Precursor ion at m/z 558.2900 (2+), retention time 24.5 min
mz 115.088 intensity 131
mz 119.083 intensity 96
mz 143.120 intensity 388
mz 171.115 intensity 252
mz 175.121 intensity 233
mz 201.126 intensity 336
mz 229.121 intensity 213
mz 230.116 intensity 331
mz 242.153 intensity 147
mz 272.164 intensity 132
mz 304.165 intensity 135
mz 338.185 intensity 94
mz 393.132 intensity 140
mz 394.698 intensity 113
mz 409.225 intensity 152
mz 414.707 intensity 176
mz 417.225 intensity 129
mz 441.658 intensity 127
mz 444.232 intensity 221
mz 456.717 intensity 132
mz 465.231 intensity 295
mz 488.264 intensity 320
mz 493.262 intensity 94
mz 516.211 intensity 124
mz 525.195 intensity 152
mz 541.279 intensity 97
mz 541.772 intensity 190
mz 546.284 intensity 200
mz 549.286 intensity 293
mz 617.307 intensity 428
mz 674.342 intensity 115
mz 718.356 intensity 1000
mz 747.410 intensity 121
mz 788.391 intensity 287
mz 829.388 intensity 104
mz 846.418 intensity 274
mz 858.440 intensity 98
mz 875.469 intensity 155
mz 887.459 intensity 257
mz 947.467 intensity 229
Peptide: EVVNQHAYR
Confidence: very high, 99%
Mods: none
Formula: C48H74N16O15
Theoretical neutral mass: 1114.5520 Da
Intensity explained: 30%
Bond coverage: 7 of 8
Precursor neutral mass: 1114.565 Da
Order not shown by the fragments: E1-V2
Peak labels: a2 201.126; p-H2O(2+) 549.286; y6 788.391; y7 887.459; y1 175.121; y7(2+) 444.232; b2 229.121; y4 546.284; y3 409.225; y5 674.342; y6(2+) 394.698; y2 338.185

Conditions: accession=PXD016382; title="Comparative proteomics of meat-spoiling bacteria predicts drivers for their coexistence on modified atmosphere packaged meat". Peptides were produced with trypsin as the protease. Acquisition details: instrument Q Exactive HF-X, fragmentation HCD.